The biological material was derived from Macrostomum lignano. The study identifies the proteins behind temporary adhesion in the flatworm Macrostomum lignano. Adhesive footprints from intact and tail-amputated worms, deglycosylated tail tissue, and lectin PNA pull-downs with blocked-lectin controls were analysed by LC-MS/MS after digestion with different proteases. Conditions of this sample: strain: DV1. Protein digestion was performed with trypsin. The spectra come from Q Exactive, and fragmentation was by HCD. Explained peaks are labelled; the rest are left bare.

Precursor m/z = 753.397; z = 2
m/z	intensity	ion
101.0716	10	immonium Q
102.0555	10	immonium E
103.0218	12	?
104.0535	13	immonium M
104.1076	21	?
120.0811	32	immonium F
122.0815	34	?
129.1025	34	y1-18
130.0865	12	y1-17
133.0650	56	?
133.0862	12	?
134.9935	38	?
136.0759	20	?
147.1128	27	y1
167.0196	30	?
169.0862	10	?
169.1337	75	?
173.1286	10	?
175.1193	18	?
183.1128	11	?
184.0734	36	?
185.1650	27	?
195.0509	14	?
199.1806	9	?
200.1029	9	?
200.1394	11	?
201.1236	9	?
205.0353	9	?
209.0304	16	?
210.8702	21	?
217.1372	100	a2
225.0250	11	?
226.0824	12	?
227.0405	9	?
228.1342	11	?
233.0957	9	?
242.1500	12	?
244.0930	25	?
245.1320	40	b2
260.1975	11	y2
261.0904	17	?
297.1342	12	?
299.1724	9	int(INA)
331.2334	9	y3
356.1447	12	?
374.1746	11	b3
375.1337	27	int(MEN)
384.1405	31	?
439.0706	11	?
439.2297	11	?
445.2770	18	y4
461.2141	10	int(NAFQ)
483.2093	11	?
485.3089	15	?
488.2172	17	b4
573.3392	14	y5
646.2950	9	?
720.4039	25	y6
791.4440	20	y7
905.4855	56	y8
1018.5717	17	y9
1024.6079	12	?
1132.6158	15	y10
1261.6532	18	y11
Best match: IMENINAFQNAIK
Conf.: confident
Modified residues: none | Chemical formula: C66H108N18O20S | Intensity explained: 43% | Bond coverage: 11 of 12 | Neutral mass: 1504.779 Da